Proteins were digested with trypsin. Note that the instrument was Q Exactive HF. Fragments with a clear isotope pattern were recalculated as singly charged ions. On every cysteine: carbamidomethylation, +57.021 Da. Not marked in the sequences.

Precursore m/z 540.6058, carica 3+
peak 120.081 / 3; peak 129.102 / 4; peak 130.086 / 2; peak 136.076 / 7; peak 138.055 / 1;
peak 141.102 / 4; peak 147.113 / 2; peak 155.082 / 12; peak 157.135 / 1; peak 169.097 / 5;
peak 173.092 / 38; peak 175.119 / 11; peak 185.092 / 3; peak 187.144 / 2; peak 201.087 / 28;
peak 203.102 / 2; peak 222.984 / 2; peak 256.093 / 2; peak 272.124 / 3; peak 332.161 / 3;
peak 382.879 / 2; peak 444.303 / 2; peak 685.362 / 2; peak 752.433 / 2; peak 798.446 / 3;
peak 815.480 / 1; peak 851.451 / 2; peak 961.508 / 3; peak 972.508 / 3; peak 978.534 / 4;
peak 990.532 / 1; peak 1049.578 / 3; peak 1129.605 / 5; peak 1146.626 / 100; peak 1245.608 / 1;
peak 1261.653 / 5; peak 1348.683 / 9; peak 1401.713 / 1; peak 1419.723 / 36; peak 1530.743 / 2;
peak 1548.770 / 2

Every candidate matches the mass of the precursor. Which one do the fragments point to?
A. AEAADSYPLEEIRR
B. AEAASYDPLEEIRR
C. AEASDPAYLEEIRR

Answer: C, AEASDPAYLEEIRR.

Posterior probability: 99%
Annotated peaks: Imm-Y at 136.076; internal-PA-CO at 141.102; internal-PA at 169.097; a2+ at 173.092; y1+ at 175.119; b2+ at 201.087; b3+ at 272.124; internal-PAY at 332.161; y3+ at 444.303; y5-NH3+ at 685.362; y6-NH3+ at 798.446; y6+ at 815.480; y7-NH3+ at 961.508; y7+ at 978.534; y8+ at 1049.578; y9-NH3+ at 1129.605; y9+ at 1146.626; y10+ at 1261.653; y11+ at 1348.683; y12-H2O+ at 1401.713; y12+ at 1419.723; y13-H2O+ at 1530.743; y13+ at 1548.770